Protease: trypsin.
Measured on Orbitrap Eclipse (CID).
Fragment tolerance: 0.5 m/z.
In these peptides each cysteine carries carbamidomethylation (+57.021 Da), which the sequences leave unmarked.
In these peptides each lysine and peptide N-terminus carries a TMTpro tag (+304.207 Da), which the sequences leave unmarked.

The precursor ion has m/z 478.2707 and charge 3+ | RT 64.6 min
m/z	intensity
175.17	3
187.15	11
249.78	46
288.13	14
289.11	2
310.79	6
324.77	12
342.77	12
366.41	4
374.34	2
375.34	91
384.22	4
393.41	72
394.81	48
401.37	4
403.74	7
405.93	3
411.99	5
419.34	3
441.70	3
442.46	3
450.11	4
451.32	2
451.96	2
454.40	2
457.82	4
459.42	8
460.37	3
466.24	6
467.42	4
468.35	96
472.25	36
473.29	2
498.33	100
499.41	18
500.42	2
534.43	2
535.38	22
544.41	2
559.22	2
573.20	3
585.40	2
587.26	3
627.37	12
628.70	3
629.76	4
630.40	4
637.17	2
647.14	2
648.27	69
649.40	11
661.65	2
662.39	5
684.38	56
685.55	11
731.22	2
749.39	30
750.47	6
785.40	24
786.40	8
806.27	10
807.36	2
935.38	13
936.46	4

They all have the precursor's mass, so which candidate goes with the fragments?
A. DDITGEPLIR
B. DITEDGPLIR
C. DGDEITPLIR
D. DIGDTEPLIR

Option A.

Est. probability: 0.99
Peak annotations:
  175.17 y1
  249.78 y4^2+
  288.13 y2
  324.77 b3^2+
  342.77 y6^2+
  375.34 b4^2+
  393.41 y7^2+
  394.81 b5-18^2+
  401.37 y3
  403.74 b5^2+
  459.42 b6-18^2+
  468.35 b6^2+
  472.25 precursor-18^3+
  498.33 y4
  499.41 y4 13C
  535.38 b2
  627.37 y5
  648.27 b3
  649.40 b3 13C
  684.38 y6
  685.55 y6 13C
  749.39 b4
  750.47 b4 13C
  785.40 y7
  786.40 y7 13C
  806.27 b5
  807.36 b5 13C
  935.38 b6
  936.46 b6 13C